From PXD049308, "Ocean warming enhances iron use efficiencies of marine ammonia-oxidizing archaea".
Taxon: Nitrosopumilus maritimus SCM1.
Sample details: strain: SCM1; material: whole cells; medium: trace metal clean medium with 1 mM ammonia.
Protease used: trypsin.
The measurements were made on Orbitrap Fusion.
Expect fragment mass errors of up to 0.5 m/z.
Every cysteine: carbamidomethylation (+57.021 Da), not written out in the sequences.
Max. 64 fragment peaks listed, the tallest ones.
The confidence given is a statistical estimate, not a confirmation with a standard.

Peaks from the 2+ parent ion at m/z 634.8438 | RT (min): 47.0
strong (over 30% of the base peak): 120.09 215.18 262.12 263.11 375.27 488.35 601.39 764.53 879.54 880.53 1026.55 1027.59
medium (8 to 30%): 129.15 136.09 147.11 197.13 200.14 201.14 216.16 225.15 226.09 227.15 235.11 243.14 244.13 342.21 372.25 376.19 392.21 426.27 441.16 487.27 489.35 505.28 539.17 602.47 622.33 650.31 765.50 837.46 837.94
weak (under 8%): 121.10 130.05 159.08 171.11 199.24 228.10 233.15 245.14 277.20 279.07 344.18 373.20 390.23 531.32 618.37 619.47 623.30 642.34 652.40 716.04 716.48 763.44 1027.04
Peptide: ELFDYLLLDK
Estimated probability: 99%
Mods: none | Theoretical neutral mass: 1267.6700 Da | Mass error: +2.4 ppm | Explained intensity: 67% | Backbone bonds with an ion: 8 of 9 | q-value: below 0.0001 | From protein: Leucine--tRNA ligase (leuS, A9A564) | Organism: Nitrosopumilus maritimus | Residues whose order the peaks leave open: E1-L2
Identified fragments:
- 147.11: y1
- 262.12: y2
- 375.27: y3
- 488.35: y4
- 601.39: y5
- 764.53: y6
- 879.54: y7
- 1026.55: y8
- 243.14: b2
- 390.23: b3
- 505.28: b4
- 129.15: y1-H2O
- 244.13: y2-H2O
- 225.15: b2-H2O
- 372.25: b3-H2O
- 487.27: b4-H2O
- 650.31: b5-H2O
- 763.44: b6-H2O
- 215.18: a2
- 120.09: F immonium
- 136.09: Y immonium
- 376.19: y3 isotope
- 489.35: y4 isotope
- 602.47: y5 isotope
- 765.50: y6 isotope
- 880.53: y7 isotope